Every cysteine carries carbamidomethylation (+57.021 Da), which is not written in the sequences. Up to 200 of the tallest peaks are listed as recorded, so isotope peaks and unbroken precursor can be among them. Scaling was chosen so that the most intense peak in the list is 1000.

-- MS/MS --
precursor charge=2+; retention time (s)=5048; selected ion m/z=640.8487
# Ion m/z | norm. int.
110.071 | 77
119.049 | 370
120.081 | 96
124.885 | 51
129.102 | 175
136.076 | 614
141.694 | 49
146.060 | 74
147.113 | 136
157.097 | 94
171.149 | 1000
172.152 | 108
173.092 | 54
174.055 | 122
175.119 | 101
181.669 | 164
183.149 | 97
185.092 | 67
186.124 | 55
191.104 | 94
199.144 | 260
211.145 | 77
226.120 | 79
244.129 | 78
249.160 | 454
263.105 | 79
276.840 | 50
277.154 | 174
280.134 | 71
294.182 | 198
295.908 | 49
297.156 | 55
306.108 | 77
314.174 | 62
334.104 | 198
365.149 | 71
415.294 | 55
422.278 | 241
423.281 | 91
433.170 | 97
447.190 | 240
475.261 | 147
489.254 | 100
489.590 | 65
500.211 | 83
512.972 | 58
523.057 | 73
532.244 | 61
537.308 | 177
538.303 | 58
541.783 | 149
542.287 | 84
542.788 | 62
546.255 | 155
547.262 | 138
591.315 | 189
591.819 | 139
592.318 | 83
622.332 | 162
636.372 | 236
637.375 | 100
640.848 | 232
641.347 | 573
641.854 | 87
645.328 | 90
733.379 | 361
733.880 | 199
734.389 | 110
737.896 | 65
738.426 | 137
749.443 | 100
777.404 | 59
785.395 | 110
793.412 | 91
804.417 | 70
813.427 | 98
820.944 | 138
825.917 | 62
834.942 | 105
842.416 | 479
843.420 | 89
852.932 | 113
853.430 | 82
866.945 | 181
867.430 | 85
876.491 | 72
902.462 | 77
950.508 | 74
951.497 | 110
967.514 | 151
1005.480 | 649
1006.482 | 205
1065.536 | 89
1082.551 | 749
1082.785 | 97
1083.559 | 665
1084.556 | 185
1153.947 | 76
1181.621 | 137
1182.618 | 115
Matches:
1. VVDW(+31.99)LVDKFK	highly likely
Modified residues: dioxidation on W4
Molecular formula: C61H93N13O17
Mass error: +1.3 ppm
Share of listed intensity explained: 44%
Backbone bonds with an ion: 9 of 9
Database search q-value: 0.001
Protein: Chaperone protein DnaK (dnaK, P9WMJ9)
Organism: Mycobacterium tuberculosis
Labelled peaks:
171.149 → a_2
1082.551 → y_8
1083.559 → y_8+i
199.144 → b_2
422.278 → y_3
447.190 → internal-DW(+31.99)L
636.372 → y_5
640.848 → precursor^2
294.182 → y_2
591.315 → y_9^2
1084.556 → y_8+2i
537.308 → y_4
129.102 → y_1-H2O
277.154 → y_2-NH3
546.255 → internal-VDW(+31.99)L
967.514 → y_7
541.783 → y_8^2
475.261 → y_7-H2O^2
591.819 → y_9^2+i
1181.621 → y_9
147.113 → y_1
1182.618 → y_9+i
172.152 → a_2+i
749.443 → y_6
637.375 → y_5+i
433.170 → internal-VDW(+31.99)
120.081 → F immonium
423.281 → y_3+i
645.328 → b_5
1065.536 → y_8-NH3
542.287 → y_8^2+i
592.318 → y_9^2+2i
950.508 → y_7-NH3
542.788 → y_8^2+2i
314.174 → b_3
532.244 → b_4

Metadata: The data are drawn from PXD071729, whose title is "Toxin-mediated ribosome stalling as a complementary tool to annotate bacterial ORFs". Sample origin: Mycobacterium tuberculosis H37Rv. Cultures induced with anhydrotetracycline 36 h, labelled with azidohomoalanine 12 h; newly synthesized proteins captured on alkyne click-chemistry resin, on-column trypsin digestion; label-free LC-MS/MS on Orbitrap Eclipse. The enzyme used for digestion was trypsin. The instrument was Orbitrap Eclipse.